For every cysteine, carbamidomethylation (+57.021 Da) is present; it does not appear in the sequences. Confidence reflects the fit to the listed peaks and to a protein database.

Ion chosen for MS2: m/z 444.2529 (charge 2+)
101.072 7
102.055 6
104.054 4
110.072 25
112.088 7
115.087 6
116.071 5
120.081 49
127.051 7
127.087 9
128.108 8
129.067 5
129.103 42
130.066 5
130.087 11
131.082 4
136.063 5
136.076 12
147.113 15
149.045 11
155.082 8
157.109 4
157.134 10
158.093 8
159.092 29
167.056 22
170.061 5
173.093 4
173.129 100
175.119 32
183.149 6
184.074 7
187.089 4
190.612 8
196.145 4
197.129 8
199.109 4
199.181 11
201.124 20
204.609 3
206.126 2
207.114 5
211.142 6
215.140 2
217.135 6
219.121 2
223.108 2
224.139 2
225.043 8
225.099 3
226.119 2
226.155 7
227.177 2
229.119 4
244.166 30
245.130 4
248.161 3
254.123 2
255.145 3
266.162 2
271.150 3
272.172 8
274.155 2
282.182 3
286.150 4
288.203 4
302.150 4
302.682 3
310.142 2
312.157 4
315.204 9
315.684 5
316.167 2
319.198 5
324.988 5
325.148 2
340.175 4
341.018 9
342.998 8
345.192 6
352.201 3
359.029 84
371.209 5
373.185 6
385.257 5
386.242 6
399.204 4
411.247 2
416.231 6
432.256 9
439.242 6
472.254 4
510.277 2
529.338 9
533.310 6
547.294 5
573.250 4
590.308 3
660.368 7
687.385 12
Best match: SIGPFAAPK (confidence 99%)
PTMs: none | Formula: C42H66N10O11 | Theoretical neutral mass: 886.4913 Da | Mass error: -0.0 ppm | Bonds covered: 7 of 8 | Source protein: Acetyl-coenzyme A synthetase (acu-5, P16929) | Position in protein: 603-611 | Measured neutral mass: 886.491 Da | Stretches of unproven order: S1-I2
Peaks accounted for:
| m/z | ion |
|---|---|
| 120.08 | immonium F |
| 129.10 | y1-H2O |
| 130.09 | y1-NH3 |
| 147.11 | y1 |
| 173.13 | a2 |
| 201.12 | b2 |
| 226.16 | y2-H2O |
| 244.17 | y2 |
| 302.15 | int(GPF) |
| 315.20 | y3 |
| 315.68 | y6++ |
| 316.17 | int(PFA) |
| 373.19 | int(GPFA) |
| 386.24 | y4 |
| 533.31 | y5 |
| 687.39 | y7 |

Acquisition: Sample species: Neurospora crassa. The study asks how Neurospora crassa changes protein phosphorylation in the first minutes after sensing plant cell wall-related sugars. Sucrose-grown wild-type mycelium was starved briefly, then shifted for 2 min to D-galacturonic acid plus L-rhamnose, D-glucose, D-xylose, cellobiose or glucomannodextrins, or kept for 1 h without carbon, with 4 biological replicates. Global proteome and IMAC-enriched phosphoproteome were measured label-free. Conditions of this sample: strain: FGSC 2489; genotype: wild type; medium: Vogel's salts, pre-grown on 2% sucrose; treatment: glucomannodextrins; dose: 2 mM; time: 2 minute; extract: IMAC phosphopeptide enrichment. The proteins underwent trypsin digestion. Run on Q Exactive.